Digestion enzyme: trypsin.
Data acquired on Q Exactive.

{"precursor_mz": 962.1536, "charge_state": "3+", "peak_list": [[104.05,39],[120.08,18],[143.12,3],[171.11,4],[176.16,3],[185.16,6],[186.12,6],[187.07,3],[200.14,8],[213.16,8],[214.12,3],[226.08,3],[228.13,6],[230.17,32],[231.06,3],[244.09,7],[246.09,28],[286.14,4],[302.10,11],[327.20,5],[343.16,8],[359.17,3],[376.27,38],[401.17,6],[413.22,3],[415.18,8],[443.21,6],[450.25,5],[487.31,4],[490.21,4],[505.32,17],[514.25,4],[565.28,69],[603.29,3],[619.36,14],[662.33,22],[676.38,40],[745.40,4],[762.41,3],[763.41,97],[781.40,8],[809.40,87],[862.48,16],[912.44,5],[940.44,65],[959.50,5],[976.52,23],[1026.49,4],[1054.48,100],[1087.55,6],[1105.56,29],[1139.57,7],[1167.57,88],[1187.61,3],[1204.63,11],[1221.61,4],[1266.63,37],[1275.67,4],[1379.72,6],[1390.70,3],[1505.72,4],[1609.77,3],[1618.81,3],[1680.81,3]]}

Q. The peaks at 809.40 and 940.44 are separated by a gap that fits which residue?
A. Difference 131.04, in line with methionine (M) (residue mass 131.04).

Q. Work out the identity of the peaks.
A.
104.05 → imm(M)
120.08 → imm(F)
143.12 → internal AV-CO
171.11 → internal AV
185.16 → internal LV-CO
186.12 → internal NV-CO
187.07 → internal DA
200.14 → internal NL-CO
213.16 → internal LV
214.12 → internal NV
226.08 → internal EN-H2O
228.13 → internal NL
230.17 → whole tag
231.06 → internal DD
244.09 → internal EN
246.09 → internal MN
286.14 → internal DAV
302.10 → internal DDA
327.20 → internal NLV
343.16 → internal VEN
359.17 → internal MNL
376.27 → y1
401.17 → internal DDAV
415.18 → internal LDDA
443.21 → internal VLDD
450.25 → b2
487.31 → y2-H2O
490.21 → internal PFMN
505.32 → y2
565.28 → b3
603.29 → internal PFMNL
619.36 → y3
662.33 → b4
676.38 → y4
745.40 → y5-H2O
763.41 → y5
781.40 → a5
809.40 → b5
862.48 → y6
912.44 → a6
940.44 → b6
959.50 → y7-NH3
976.52 → y7
1026.49 → a7
1054.48 → b7
1087.55 → y8-H2O
1105.56 → y8
1139.57 → a8
1167.57 → b8
1187.61 → y9-NH3
1204.63 → y9
1266.63 → b9
1275.67 → y10
1379.72 → b10
1390.70 → y11
1505.72 → y12
1609.77 → b12
1618.81 → y13
1680.81 → b13

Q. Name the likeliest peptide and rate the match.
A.
1. [TMT6plex]-GYDPFMNLVLDDAVENVSGNEK[TMT6plex] | near certain, 99%

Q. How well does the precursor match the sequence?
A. Calculated m/z: 962.1528; error: +0.8 ppm.

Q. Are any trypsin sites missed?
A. No missed cleavages.

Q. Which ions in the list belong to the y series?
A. y1, y2, y3, y4, y5, y6, y7, y8, y9, y10, y11, y12 and y13.

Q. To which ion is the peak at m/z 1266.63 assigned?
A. m/z 1266.63 represents b9, namely the first 9 residues (GYDPFMNLV), charge 1+.